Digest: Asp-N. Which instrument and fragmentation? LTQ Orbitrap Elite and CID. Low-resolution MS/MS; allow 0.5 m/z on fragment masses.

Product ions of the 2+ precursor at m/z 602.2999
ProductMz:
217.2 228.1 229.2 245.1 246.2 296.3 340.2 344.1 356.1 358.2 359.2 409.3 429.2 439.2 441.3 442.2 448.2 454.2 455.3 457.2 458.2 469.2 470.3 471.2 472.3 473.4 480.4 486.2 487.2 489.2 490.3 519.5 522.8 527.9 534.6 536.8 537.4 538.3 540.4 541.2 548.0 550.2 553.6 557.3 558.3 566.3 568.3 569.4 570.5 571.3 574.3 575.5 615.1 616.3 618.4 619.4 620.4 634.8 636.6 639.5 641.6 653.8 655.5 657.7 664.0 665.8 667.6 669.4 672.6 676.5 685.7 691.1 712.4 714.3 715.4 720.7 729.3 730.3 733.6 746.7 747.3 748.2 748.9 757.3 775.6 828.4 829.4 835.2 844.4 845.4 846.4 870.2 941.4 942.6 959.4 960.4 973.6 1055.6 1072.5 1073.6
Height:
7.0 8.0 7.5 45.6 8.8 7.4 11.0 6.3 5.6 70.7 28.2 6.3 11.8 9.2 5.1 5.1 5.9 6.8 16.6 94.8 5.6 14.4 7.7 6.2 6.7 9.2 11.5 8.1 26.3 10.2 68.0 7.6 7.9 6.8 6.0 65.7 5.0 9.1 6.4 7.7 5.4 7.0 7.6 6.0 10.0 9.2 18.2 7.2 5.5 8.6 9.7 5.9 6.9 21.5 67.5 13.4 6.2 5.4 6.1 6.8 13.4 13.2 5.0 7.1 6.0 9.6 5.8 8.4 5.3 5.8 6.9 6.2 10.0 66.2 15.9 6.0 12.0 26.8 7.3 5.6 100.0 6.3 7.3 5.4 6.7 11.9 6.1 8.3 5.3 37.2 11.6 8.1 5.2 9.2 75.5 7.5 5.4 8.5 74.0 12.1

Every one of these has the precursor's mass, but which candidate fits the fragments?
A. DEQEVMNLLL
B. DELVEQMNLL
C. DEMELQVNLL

Choice B (DELVEQMNLL).

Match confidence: 99%
Interpreted peaks:
| m/z | ion |
|---|---|
| 359.2 | y3 |
| 490.3 | y4 |
| 618.4 | y5 |
| 747.3 | y6 |
| 846.4 | y7 |
| 245.1 | b2 |
| 358.2 | b3 |
| 457.2 | b4 |
| 714.3 | b6 |
| 845.4 | b7 |
| 1072.5 | b9 |
| 472.3 | y4-18 |
| 729.3 | y6-18 |
| 730.3 | y6-17 |
| 828.4 | y7-18 |
| 340.2 | b3-18 |
| 439.2 | b4-18 |
| 568.3 | b5-18 |
| 941.4 | b8-18 |
| 1055.6 | b9-17 |
| 429.2 | a4 |
| 558.3 | a5 |
| 959.4 | y8 or b8 |
| 458.2 | b4 isotope |
| 569.4 | b5-18 isotope |
| 619.4 | y5 isotope |
| 715.4 | b6 isotope |
| 748.2 | y6 isotope |
| 1073.6 | b9 isotope |